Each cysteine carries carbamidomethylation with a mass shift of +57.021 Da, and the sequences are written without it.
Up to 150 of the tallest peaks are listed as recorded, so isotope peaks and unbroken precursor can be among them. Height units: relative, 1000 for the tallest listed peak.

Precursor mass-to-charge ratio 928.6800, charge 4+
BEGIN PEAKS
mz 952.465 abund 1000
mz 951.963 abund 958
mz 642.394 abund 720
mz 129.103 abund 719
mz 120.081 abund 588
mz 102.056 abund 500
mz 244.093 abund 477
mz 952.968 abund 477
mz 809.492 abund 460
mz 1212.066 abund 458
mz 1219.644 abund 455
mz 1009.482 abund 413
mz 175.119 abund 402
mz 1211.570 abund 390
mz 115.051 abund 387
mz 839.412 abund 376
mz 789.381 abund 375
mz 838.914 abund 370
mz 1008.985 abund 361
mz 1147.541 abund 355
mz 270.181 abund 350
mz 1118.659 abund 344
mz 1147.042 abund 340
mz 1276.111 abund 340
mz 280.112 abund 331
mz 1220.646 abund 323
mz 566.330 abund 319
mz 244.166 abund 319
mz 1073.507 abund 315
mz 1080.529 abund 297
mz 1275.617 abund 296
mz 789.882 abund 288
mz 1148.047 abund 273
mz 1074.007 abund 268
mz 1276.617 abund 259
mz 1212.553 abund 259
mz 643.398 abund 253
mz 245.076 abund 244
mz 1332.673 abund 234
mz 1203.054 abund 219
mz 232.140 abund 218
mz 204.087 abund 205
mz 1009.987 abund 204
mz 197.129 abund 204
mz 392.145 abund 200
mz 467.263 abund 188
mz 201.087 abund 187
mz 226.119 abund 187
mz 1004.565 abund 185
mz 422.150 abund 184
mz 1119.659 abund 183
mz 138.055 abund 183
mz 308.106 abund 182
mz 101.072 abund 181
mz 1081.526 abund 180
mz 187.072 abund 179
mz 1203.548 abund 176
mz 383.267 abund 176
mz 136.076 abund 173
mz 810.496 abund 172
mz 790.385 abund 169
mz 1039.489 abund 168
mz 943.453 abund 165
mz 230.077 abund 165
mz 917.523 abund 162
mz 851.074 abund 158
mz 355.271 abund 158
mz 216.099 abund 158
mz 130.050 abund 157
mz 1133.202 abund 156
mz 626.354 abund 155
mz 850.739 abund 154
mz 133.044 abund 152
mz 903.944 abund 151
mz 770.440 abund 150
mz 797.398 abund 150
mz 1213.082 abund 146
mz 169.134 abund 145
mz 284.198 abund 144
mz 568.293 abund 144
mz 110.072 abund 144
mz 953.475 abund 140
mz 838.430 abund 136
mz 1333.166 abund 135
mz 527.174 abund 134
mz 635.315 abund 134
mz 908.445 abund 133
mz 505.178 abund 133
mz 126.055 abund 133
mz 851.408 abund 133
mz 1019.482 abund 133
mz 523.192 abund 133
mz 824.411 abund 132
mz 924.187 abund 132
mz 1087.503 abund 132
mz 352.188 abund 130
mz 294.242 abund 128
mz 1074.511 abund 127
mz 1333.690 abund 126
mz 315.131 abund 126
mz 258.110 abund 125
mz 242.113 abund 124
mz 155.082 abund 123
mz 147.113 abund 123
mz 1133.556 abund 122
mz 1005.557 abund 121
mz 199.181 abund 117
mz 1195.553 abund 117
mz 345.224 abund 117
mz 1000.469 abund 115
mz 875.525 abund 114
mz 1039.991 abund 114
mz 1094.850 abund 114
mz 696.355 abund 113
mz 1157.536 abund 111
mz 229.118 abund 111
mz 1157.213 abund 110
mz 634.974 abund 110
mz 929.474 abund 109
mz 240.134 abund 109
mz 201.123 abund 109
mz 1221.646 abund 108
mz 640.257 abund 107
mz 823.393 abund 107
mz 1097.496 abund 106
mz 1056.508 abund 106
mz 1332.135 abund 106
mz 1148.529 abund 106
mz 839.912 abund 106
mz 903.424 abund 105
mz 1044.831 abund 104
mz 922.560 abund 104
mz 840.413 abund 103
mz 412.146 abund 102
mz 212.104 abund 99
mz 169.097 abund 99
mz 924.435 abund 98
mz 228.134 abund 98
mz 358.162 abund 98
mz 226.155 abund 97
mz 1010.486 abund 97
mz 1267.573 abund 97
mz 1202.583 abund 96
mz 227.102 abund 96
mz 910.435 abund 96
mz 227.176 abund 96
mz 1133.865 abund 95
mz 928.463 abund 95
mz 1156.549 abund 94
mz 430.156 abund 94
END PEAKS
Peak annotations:
y1 +R: 175.12
y4 +HQQ: 568.29
y5 +Q: 696.36
y6 +Q: 824.41
y8 +QQ: 1080.53
y9 +D: 1195.55
y12(2+) +PRE: 789.38
y13(2+) +V: 838.91
y14(2+) +E: 903.42
y15(2+) +P: 951.96
y15(3+): 634.97
y16(2+) +N: 1008.99
y17(2+) +E: 1073.51
y18(2+) +F: 1147.04
y19(2+) +E: 1211.57
y20(2+) +K: 1275.62
y20(3+): 850.74
y21(2+) +L: 1332.14
y25(3+): 1056.51
y26(3+) +N(deam): 1094.85
y27(3+) +D: 1133.20
b2 +GG: 115.05
b3 +E: 244.09
b4 +A: 315.13
b5 +D: 430.16
y15-17(2+): 943.45
y16-17(2+): 1000.47
y19-17(2+): 1203.05
b5-18: 412.15
b6-18: 527.17
b7-18: 640.26
a3: 216.10
precursor-18(4+): 924.19
precursor-17(4+): 924.44
internal GEA: 258.11
internal LDE: 358.16
internal DEF: 392.15
immonium Q: 101.07
immonium E: 102.06
immonium H: 110.07
immonium F: 120.08
y12(2+) M+1: 789.88
y12(2+) M+2: 790.39
y13(2+) M+1: 839.41
y13(2+) M+2: 839.91
y13(2+) M+3: 840.41
y20(3+) M+1: 851.07
y20(3+) M+2: 851.41
y15(2+) M+1: 952.47
y15(2+) M+2: 952.97
y15(2+) M+3: 953.48
y16(2+) M+1: 1009.48
y16(2+) M+2: 1009.99
y16(2+) M+3: 1010.49
y17(2+) M+1: 1074.01
y17(2+) M+2: 1074.51
y8 M+1: 1081.53
y18(2+) M+1: 1147.54
y18(2+) M+2: 1148.05
y19-17(2+) M+1: 1203.55
y19(2+) M+1: 1212.07
y20(2+) M+1: 1276.11
y20(2+) M+2: 1276.62
Ranked matches:
  GGEADN(deam)LDEFLKEFENPEVPREDQQQQHQQR, probability 0.65
  GGEADNLDEFLKEFENPEVPREDQQQQHQQR at M+1, probability 0.35
Either deamidation, or the instrument picked a heavier isotope.
Source protein: Double-strand-break repair protein rad21 homolog (RAD21, O60216) | Measured neutral mass: 3710.691 Da

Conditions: Organism of origin: Homo sapiens. Sample conditions: material: peripheral blood mononuclear cells; treatment: inflammatory stimulation plus dexamethasone; extract: nuclear proteins; method: Q Exactive LC-MS/MS. Protease: trypsin. Fragmentation type: HCD.